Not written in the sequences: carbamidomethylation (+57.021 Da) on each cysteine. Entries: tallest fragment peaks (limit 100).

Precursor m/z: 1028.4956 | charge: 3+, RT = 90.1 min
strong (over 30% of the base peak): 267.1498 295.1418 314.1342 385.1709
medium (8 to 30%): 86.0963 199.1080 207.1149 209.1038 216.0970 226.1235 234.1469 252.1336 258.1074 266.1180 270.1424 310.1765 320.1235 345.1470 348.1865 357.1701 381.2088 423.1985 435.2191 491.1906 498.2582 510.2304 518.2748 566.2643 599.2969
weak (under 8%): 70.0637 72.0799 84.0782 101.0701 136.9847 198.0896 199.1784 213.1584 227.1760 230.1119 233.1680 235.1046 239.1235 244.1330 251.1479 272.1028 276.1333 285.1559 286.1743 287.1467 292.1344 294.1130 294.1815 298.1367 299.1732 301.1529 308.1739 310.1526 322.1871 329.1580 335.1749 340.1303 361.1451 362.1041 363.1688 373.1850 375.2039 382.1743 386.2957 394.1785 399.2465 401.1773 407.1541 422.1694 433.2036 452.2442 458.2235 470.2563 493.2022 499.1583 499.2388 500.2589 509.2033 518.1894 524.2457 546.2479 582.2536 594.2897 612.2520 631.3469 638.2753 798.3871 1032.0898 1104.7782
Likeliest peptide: [Formyl]-VADALTQAVAHMDDLPTAMSALSDLHAYK, 40%
Observed mass: 3082.465 Da
Peaks accounted for: immonium P at 70.0637, immonium V at 72.0799, immonium L/I at 86.0963, immonium Q at 101.0701, b2 at 199.1080, internal PTA-18 at 252.1336, internal ADA at 258.1074, internal PTA at 270.1424, internal ALT at 286.1743, internal QAV at 299.1732, internal TQA at 301.1529, internal VAH at 308.1739, y2 at 310.1765, b3 at 314.1342, internal LHA at 322.1871, internal MDD at 362.1041, y3 at 381.2088, b4 at 385.1709, a5 at 470.2563, b5 at 498.2582, internal HMDD at 499.1583, y9-18(2+) at 500.2589, y4 at 518.2748, b6 at 599.2969, y5 at 631.3469, b8 at 798.3871

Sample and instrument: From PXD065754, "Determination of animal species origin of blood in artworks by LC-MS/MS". Conditions of this sample: extract: tryptic peptide digest. The digesting enzyme was trypsin. The mass spectrometer was timsTOF HT.